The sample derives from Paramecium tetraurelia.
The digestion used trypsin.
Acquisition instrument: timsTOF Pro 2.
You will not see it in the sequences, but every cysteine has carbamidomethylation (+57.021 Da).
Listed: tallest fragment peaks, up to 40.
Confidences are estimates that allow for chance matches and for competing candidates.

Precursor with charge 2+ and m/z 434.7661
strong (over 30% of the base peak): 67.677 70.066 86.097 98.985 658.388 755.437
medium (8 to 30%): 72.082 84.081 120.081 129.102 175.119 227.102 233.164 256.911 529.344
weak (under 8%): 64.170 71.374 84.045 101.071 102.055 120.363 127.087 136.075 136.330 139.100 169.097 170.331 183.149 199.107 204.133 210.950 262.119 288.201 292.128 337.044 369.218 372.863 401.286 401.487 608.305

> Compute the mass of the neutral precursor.
867.518 Da, i.e. (m/z − 1.00728) × 2.

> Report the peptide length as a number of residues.
7 residues long.

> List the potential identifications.
* LPEQLIR, 0.99

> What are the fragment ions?
175.119 [y(1) +R]; 288.201 [y(2) +I]; 401.286 [y(3) +L]; 529.344 [y(4) +Q]; 658.388 [y(5) +E]; 755.437 [y(6) +P]; 369.218 [y(6)-H2O++]; 183.149 [a(2)]; 199.107 [int. PE-CO]; 227.102 [int. PE]; 70.066 [imm P]; 84.045 [imm E-H2O]; 86.097 [imm L/I]; 101.071 [imm Q]; 102.055 [imm E]